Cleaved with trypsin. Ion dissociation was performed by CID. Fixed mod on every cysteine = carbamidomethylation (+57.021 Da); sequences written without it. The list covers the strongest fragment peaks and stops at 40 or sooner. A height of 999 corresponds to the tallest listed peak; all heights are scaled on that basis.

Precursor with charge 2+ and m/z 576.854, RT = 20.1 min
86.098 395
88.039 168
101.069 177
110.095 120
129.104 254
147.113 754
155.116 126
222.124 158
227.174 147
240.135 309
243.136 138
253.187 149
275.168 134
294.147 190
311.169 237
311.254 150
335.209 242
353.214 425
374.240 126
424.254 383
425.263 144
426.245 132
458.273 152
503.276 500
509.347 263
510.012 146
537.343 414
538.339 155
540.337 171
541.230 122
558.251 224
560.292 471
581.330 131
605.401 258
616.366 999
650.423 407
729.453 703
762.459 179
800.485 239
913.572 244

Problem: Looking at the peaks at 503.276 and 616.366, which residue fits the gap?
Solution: The separation is 113.090, consistent with leucine or isoleucine (L/I) at residue mass 113.084.

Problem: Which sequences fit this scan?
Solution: (pyro)-QKLALIEVQK
Match probability: 99%

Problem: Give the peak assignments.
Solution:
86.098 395 Imm-L/I
88.039 168 ?
101.069 177 ?
110.095 120 ?
129.104 254 y1-H2O+
147.113 754 y1+
155.116 126 ?
222.124 158 b2-H2O+
227.174 147 internal LI
240.135 309 b2+
243.136 138 internal IE
253.187 149 ?
275.168 134 y2+
294.147 190 ?
311.169 237 ?
311.254 150 ?
335.209 242 b3-H2O+
353.214 425 b3+
374.240 126 y3+
424.254 383 b4+
425.263 144 ?
426.245 132 ?
458.273 152 ?
503.276 500 y4+
509.347 263 a5+
510.012 146 ?
537.343 414 b5+
538.339 155 ?
540.337 171 ?
541.230 122 ?
558.251 224 ?
560.292 471 ?
581.330 131 ?
605.401 258 ?
616.366 999 y5+
650.423 407 b6+
729.453 703 y6+
762.459 179 ?
800.485 239 y7+
913.572 244 y8+